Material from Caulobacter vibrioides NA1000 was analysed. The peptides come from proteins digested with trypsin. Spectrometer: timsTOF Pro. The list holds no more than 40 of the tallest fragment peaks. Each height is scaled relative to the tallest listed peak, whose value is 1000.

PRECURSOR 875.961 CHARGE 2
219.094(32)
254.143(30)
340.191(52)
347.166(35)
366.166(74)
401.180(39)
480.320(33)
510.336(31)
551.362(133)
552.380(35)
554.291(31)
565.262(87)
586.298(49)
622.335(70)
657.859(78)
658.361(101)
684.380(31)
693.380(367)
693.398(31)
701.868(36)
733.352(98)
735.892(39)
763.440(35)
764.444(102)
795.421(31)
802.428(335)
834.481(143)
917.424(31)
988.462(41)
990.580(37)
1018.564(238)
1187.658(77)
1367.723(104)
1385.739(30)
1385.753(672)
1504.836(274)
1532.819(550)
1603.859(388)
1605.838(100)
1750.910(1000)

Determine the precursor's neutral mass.
1749.907 Da; that is (m/z − 1.00728) times 2.

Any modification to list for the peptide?
None to report.

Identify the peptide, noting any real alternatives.
1. APLLRPDAPSPAQAFAE	confident, 99%

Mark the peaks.
y2 219.09; y3 366.17; y5 565.26; y7 733.35; y9 917.42; y10 988.46; b5 551.36; b7 763.44; b8 834.48; b10 1018.56; b13++ 657.86; b14 1385.75; b14++ 693.38; b15 1532.82; b16 1603.86; b16++ 802.43; b14-H2O 1367.72; b14-H2O++ 684.38; precursor 1750.91; internal-PAQAFA 586.30; b13++ iso1 658.36

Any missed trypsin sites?
No site was missed.